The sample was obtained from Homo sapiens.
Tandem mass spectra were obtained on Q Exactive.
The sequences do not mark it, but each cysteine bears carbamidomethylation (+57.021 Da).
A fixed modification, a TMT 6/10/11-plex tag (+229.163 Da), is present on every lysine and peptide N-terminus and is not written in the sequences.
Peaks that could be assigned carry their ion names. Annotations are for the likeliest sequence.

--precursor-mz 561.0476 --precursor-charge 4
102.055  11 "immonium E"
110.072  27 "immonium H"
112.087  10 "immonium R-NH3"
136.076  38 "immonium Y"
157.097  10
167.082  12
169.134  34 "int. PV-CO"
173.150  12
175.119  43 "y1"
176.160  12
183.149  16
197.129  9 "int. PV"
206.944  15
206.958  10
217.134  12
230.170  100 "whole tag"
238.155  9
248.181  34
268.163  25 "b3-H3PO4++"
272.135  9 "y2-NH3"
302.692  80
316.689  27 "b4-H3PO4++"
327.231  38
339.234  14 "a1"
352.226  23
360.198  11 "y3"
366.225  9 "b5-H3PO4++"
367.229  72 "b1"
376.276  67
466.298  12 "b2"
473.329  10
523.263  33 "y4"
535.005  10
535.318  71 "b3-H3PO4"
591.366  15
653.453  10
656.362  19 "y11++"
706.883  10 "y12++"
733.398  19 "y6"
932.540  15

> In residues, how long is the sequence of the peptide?
It contains 17 residues.

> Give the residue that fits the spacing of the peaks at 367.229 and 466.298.
The spacing of 99.069 matches valine (V), whose residue mass is 99.068.

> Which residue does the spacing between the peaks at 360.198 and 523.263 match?
A gap of 163.065 fits tyrosine (Y), residue mass 163.063.

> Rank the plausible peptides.
HVS(+79.97)PVTPPREVPIYANR (prob. 0.99)

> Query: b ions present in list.
b1 and b2.

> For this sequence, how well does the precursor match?
Theoretical m/z = 561.0490, thus error = -2.5 ppm.

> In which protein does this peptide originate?
Disintegrin and metalloproteinase domain-containing protein 9 (ADAM9, Q13443), residues 756 to 772.

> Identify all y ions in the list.
y1, y3, y4, y6, y11 and y12.